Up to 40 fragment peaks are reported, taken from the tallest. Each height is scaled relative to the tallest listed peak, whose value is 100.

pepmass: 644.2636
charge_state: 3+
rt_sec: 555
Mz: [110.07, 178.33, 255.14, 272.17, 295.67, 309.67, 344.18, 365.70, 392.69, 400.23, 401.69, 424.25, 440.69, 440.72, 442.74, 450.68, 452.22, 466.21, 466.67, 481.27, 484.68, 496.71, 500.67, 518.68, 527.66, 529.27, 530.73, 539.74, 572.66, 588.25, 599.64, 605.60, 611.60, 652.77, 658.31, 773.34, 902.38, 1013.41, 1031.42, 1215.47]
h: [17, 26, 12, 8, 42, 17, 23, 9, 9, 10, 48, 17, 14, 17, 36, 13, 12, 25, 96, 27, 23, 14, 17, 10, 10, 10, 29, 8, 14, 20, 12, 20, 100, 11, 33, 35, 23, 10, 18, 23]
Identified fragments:
- precursor-H3PO4³⁺, 611.60
- b6-H3PO4²⁺, 401.69
- y6, 773.34
- y5, 658.31
- b8-H3PO4²⁺, 530.73
- b3, 481.27
- b7-H3PO4²⁺, 466.21
- y10-H3PO4, 1215.47
- y7, 902.38
- b5-H3PO4²⁺, 344.18
- b9-H3PO4²⁺, 588.25
- y8, 1031.42
- b2, 424.25
- immonium H, 110.07
- b4²⁺, 309.67
- b6²⁺, 450.68
- y2-NH3, 255.14
- b10-H3PO4²⁺, 652.77
- y3, 400.23
- y4, 529.27
- y8-H2O, 1013.41
- y2, 272.17
Top hit: (tmt)-GHGHS(ph)DEEDEEQPR
Probability: 99%
Mods: a TMT 6/10/11-plex tag on the N-terminus and phosphorylation on S5
Formula: C71[13C]4H113N23[15N]O34P
Theoretical neutral mass: 1929.7693 Da
Explained intensity: 58%
Cleavages seen: 10 of 13
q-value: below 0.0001
Taxon: Mus musculus
Stretches of unproven order: G1-H2, S5-D6, P13-R14

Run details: Sample origin: Mus musculus. Experimental condition: strain: C57BL/6J; material: quadriceps muscle; extract: TiO2 phosphopeptide enrichment (acetyl-lysine flow-through); sex: female; mixed groups: young, aged, aged + Corylin, pooled reference. Proteolysis: trypsin. MS instrument: Orbitrap Fusion Lumos.